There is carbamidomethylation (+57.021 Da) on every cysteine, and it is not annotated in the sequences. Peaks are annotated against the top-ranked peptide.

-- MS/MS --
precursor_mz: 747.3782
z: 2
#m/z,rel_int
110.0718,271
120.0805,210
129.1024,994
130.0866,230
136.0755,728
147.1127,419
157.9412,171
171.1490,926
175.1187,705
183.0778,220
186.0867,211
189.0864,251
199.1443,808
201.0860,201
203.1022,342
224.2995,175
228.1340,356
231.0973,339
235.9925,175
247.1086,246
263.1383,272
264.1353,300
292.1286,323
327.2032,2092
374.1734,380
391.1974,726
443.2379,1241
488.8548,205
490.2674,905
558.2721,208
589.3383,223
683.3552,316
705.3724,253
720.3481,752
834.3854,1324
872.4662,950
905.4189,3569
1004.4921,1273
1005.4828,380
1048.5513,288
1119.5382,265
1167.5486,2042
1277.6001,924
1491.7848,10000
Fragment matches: y1 at 175.12, y4 at 443.24, y6 at 720.35, y7 at 834.39, y8 at 905.42, y9 at 1004.49, y10 at 1167.55, b2 at 199.14, b3 at 327.20, b4 at 490.27, b5 at 589.34, a2 at 171.15, internal AN at 186.09, internal VQ at 228.13, internal YV at 263.14, internal QY-CO at 264.14, internal QY at 292.13, internal VQY at 391.20, Y immonium at 136.08
Proposed sequence: VVQYVANYNPNGR
Confidence: 0.99
Error: -0.3 ppm
Explained intensity: 50%
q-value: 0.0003
From protein: Aminopeptidase (NEMVEDRAFT_v1g179195, A7RL33)
Protein's organism: Nematostella vectensis
Stretches of unproven order: Y8-N9, P10-G12

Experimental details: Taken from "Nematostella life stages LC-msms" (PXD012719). The biological source of the sample is Nematostella vectensis. Proteins were cut into peptides with trypsin. Instrument: Q Exactive. Note that fragments of known charge are reported as if singly charged.